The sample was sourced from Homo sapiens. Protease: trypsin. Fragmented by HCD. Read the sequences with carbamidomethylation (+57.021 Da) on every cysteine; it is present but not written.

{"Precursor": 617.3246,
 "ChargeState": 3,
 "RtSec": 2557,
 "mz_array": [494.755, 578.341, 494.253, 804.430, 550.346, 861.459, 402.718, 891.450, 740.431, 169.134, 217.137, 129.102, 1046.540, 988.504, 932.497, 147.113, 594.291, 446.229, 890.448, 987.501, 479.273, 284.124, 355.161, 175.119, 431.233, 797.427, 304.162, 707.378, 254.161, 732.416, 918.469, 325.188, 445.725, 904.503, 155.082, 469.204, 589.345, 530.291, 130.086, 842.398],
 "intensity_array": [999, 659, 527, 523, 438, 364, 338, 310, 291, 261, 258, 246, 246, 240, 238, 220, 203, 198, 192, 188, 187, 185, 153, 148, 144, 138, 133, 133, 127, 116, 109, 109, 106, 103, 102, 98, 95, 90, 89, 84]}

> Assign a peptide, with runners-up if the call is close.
{"PRPQVPGEANPINM(ox)VSK": "99%"}

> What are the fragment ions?
147.113 y1, 594.291 y5, 707.378 y6, 804.430 y7, 402.718 y7^2, 918.469 y8, 254.161 b2, 479.273 b4, 578.341 b5, 732.416 b7, 861.459 b8, 431.233 b8^2, 932.497 b9, 1046.540 b10, 129.102 y1-H2O, 130.086 y1-NH3, 530.291 y5-CH4SO, 740.431 y7-CH4SO, 550.346 a5, 904.503 a9, 284.124 PGE internal, 325.188 PQV internal, 355.161 PGEA internal, 469.204 PGEAN internal

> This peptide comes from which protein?
Phosphatidylinositol 3,4,5-trisphosphate 5-phosphatase 1 (INPP5D, Q92835), residues 248 to 264.

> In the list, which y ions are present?
y1, y5, y6, y7 and y8.